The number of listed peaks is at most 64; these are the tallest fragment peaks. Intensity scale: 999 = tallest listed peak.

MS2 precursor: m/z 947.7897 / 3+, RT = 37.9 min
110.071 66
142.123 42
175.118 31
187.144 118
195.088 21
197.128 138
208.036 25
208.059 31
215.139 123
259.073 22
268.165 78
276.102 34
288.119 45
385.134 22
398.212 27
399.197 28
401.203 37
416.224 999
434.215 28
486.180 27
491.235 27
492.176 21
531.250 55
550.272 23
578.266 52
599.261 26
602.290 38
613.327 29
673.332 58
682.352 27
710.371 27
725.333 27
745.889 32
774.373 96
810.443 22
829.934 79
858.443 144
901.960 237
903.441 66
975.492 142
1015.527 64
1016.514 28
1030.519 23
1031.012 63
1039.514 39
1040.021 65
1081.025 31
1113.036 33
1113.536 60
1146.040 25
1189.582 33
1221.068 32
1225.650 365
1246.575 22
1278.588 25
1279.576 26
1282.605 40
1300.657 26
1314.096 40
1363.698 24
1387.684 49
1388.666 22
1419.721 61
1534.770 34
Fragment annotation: imm(H) at 110.071; y1 at 175.118; a2 at 187.144; int GH at 195.088; b2-H2O at 197.128; b2 at 215.139; b3-H2O at 268.165; int M[Oxidation]Q at 276.102; int TAN[Deamidated] at 288.119; y4-H2O at 398.212; y4-NH3 at 399.197; b4 at 401.203; y4 at 416.224; int PAAGH at 434.215; int SEM[Oxidation]Q at 492.176; y5 at 531.250; b6-H2O at 599.261; y6 at 602.290; y12++ at 613.327; y7 at 673.332; y14++ at 710.371; y15++ at 745.889; y8 at 774.373; y17++ at 829.934; y18++ at 858.443; y19++ at 901.960; y20++ at 975.492; y10 at 1015.527; y21-H2O++ at 1030.519; y21-NH3++ at 1031.012; y21++ at 1039.514; y21++ isotope at 1040.021; y22++ at 1113.036; y22++ isotope at 1113.536; y24++ at 1221.068; y12 at 1225.650; y25++ at 1278.588; y26++ at 1314.096; y14 at 1419.721
Interpretation: ITAN[Deamidated]SEM[Oxidation]QFSGPAAGHPLLQTAADPSGR
Assignment confidence: 99%
Mods: deamidation on N4 and oxidation on M7 | Formula: C120H189N35O43S | Calculated mass: 2840.3399 Da | Neutral mass: 2840.347 Da | Residues whose order the peaks leave open: I1-T2, S5-E6, P12-A13, G15-H16, P17-L18, L19-Q20, P25-G27

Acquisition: The enzyme used for digestion was trypsin. Note that the data were acquired on Q Exactive with HCD fragmentation.